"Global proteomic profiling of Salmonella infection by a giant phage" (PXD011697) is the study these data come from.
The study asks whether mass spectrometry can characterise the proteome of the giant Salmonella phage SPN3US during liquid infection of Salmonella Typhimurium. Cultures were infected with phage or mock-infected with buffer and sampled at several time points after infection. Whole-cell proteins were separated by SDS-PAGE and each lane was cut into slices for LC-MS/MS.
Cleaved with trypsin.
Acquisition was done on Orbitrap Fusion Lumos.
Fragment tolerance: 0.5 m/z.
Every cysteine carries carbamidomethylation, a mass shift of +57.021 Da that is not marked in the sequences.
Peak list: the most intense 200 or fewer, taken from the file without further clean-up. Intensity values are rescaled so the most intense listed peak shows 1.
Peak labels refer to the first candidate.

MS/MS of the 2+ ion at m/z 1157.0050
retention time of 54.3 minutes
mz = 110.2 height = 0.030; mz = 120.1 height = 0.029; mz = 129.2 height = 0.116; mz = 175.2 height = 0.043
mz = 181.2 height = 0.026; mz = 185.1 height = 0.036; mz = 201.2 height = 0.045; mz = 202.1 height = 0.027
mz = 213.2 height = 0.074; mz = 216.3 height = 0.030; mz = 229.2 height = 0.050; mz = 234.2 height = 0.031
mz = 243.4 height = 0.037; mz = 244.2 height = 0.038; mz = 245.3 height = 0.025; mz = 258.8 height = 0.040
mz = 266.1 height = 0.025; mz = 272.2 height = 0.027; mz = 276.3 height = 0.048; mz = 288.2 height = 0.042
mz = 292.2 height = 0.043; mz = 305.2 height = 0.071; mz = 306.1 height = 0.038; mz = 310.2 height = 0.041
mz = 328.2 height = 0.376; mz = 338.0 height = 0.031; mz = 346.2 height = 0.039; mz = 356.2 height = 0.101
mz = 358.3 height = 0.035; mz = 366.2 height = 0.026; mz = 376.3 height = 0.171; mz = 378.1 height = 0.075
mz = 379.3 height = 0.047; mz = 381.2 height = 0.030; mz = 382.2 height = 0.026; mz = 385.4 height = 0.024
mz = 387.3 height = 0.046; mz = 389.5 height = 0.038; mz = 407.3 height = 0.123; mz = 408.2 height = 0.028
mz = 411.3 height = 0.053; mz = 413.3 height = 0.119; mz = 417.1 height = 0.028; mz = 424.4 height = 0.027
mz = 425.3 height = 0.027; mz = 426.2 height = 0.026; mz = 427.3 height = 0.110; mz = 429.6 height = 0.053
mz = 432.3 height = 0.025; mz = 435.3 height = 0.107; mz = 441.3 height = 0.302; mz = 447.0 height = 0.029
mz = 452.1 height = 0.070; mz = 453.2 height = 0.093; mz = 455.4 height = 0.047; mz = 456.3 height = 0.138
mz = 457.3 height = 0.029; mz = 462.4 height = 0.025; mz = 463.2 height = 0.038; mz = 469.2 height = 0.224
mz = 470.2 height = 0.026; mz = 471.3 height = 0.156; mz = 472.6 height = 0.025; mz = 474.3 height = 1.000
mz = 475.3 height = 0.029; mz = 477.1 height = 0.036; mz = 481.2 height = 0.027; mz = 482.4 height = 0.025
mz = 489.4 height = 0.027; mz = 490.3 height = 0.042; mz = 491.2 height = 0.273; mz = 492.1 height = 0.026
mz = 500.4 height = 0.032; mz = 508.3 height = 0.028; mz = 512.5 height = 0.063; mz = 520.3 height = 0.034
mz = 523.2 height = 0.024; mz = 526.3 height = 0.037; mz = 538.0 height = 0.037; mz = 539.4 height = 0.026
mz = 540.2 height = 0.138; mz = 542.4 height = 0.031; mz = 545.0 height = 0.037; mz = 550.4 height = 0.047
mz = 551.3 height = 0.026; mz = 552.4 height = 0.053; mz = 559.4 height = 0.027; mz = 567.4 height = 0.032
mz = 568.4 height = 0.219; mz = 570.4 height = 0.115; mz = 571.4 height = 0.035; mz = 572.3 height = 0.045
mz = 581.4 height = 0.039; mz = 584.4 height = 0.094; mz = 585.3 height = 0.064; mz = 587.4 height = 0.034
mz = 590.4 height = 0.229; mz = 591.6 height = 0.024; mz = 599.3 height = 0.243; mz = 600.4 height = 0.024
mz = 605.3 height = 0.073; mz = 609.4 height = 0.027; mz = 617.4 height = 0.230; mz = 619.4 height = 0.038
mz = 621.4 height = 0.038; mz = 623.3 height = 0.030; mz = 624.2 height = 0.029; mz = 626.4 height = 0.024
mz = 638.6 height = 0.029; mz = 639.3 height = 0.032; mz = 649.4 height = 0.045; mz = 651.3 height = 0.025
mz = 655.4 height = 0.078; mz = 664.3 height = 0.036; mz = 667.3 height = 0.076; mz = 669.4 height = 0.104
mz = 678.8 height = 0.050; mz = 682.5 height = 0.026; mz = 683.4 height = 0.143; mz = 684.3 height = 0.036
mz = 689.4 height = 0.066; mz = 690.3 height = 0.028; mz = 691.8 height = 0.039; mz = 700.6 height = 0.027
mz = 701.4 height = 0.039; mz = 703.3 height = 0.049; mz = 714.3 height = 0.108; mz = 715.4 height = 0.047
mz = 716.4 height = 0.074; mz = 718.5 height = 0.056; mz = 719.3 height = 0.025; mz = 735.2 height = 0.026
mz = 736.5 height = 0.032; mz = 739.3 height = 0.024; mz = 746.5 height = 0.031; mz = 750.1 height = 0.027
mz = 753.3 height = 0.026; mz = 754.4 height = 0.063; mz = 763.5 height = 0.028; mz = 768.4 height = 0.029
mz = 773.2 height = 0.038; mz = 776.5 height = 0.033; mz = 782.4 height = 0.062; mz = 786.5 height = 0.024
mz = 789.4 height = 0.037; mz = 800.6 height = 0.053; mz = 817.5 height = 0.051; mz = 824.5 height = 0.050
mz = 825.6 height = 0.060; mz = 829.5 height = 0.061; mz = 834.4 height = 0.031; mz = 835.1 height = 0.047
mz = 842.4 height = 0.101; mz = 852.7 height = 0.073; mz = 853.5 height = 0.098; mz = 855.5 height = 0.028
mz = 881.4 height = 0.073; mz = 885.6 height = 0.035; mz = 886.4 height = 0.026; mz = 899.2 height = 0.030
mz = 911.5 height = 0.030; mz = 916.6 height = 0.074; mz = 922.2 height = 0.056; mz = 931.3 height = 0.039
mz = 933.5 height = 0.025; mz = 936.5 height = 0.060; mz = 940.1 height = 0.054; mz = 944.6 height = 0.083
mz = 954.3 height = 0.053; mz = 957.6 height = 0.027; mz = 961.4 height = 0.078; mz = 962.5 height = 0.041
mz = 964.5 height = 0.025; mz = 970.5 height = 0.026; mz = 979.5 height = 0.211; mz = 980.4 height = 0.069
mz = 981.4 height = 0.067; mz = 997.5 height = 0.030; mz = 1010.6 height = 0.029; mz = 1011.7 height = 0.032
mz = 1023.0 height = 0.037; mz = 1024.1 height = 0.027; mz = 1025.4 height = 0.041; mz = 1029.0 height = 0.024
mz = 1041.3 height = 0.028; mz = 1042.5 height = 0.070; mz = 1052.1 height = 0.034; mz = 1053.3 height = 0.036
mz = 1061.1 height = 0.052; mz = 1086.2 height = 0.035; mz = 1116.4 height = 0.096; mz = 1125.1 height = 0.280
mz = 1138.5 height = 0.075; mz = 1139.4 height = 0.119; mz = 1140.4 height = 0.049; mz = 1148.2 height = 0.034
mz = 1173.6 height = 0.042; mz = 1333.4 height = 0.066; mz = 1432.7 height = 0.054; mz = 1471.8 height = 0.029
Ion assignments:
234.2	y2
599.3	y4
714.3	y5
842.4	y6
979.5	y7
1116.4	y8
1173.6	y9
1432.7	y11
292.2	b2
407.3	b3
669.4	b5
782.4	b6
1471.8	b12
129.2	y1-H2O
435.3	y3-NH3
581.4	y4-H2O
526.3	a4
754.4	a6
853.5	a7
110.2	imm(H)
120.1	imm(F)
408.2	b3 M+1
600.4	y4 M+1
715.4	y5 M+1
980.4	y7 M+1
Candidates, best first:
#1 KYDM[+15.9949]DLVVCGHHQDFW[+31.9898]SK: 85%
Mods: oxidation on M4 and dioxidation on W16 | Matched intensity: 15% | Bond coverage: 12 of 17 | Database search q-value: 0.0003 | Precursor neutral mass: 2311.995 Da | Residues whose order the peaks leave open: K1-Y2, M4-D5, V8-C9, F15-W16, S17-K18